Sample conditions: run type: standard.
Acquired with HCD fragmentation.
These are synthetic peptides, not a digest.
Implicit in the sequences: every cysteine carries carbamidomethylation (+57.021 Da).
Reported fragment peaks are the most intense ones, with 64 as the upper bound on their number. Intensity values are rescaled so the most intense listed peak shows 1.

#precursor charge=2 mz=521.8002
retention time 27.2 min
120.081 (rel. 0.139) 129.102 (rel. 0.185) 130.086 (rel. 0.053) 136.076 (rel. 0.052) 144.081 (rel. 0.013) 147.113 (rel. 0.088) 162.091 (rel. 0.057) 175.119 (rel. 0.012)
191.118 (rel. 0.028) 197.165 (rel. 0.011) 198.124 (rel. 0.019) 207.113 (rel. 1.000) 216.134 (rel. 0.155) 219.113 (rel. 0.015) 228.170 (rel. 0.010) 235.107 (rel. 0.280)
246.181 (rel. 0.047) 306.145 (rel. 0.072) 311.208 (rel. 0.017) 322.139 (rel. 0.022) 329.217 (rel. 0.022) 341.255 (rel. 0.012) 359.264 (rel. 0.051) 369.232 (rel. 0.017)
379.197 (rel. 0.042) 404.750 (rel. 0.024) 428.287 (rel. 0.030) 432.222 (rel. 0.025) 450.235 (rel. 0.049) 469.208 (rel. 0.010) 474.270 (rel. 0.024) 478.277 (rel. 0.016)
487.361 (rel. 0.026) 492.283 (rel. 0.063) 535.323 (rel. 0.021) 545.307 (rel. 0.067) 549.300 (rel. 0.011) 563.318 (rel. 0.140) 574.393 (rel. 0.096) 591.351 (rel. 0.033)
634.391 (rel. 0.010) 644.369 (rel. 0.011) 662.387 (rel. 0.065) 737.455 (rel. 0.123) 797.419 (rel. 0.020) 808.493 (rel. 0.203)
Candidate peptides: {"SFAYSKIVK": "99%"}
Theoretical neutral mass: 1041.5859 Da
Mass error: -0.0 ppm
Observed mass: 1041.586 Da
Order taken from the database: S1-F2
Ions assigned: [(120.08, "imm F"), (129.10, "y1-H2O"), (130.09, "y1-NH3"), (136.08, "imm Y"), (147.11, "y1"), (191.12, "int(FA-CO)"), (198.12, "int(SK-H2O)"), (207.11, "a2"), (216.13, "int(SK)"), (219.11, "int(FA)"), (228.17, "y2-H2O"), (235.11, "b2"), (246.18, "y2"), (306.15, "b3"), (311.21, "int(SKI-H2O)"), (322.14, "int(AYS)"), (329.22, "int(SKI)"), (341.26, "y3-H2O"), (359.26, "y3"), (369.23, "y6++"), (379.20, "int(YSK)"), (404.75, "y7++"), (428.29, "int(SKIV)"), (450.24, "int(AYSK)"), (469.21, "b4"), (487.36, "y4"), (492.28, "int(YSKI)"), (574.39, "y5"), (737.46, "y6"), (797.42, "b7"), (808.49, "y7")]